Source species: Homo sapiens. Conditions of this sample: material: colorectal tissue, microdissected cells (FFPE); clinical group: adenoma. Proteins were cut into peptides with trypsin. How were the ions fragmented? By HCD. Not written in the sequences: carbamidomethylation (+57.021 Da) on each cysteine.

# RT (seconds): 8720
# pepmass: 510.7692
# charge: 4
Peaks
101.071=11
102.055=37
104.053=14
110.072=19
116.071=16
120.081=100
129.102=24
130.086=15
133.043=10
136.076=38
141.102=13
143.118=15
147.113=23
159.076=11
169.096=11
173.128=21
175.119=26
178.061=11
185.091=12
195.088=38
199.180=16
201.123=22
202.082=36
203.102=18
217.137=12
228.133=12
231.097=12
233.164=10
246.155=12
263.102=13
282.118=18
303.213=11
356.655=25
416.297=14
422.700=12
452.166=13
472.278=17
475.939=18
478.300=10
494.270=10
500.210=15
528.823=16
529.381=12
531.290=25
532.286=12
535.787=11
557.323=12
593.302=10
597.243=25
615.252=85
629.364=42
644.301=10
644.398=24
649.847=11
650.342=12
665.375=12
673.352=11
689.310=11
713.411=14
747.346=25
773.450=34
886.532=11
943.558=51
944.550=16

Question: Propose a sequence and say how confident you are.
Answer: {"GHSFADPASNLGLEDIIRK": 0.99}

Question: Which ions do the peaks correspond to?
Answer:
- 120.081: immonium F
- 615.252: b6
- 943.558: y8
- 629.364: y11 2+
- 195.088: b2
- 102.055: immonium E
- 202.082: int SN
- 773.450: y6
- 356.655: b7 2+
- 597.243: b6-H2O
- 129.102: y1-H2O
- 147.113: y1
- 110.072: immonium H
- 282.118: b3
- 475.939: y13 3+
- 472.278: y8 2+
- 528.823: y9 2+
- 130.086: y1-NH3
- 713.411: y13 2+
- 416.297: y3
- 141.102: int PA-CO
- 529.381: y4
- 228.133: int NL
- 169.096: int PA
- 886.532: y7
- 159.076: int AS
- 303.213: y2

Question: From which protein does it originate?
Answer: Nuclear receptor corepressor 1 (NCOR1, O75376), residues 2251 to 2269.

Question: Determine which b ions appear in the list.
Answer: b2, b3, b6 and b7.

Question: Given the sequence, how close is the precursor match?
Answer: +2.0 ppm, based on a calculated m/z of 510.7682.